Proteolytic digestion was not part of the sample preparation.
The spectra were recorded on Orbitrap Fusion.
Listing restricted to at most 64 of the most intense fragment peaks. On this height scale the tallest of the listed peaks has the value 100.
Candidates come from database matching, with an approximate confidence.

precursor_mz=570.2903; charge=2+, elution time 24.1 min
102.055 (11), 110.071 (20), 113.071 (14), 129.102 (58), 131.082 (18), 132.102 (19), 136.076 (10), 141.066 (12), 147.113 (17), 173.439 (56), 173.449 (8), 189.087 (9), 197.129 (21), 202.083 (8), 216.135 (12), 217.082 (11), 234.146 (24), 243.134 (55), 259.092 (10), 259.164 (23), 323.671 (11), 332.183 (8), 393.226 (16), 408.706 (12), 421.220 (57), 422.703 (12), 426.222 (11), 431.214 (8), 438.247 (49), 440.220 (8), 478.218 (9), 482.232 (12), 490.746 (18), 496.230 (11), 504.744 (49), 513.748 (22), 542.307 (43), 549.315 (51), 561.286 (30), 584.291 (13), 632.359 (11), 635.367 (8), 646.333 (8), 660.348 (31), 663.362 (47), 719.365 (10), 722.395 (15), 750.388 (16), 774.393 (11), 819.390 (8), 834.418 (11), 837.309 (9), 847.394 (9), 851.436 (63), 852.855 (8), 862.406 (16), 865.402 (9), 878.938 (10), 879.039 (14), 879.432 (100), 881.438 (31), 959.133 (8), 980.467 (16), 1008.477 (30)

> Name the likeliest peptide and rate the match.
RTYKNSEEL
Chance of being right: 0.99

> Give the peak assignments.
immonium E: 102.055
y1: 132.102
immonium Y: 136.076
internal SE-CO: 189.087
internal NS: 202.083
internal SE: 217.082
y2-H2O: 243.134
internal EE: 259.092
b5-NH3(2+): 323.671
b5(2+): 332.183
a3: 393.226
b3: 421.220
b7-H2O(2+): 431.214
b7(2+): 440.220
b8-NH3(2+): 496.230
b8(2+): 504.744
b4: 549.315
prec-H2O(2+): 561.286
a5: 635.367
b5-NH3: 646.333
b5: 663.362
y6: 719.365
a6: 722.395
b6: 750.388
a7: 851.436
b7-NH3: 862.406
y7-NH3: 865.402
b7: 879.432
b8: 1008.477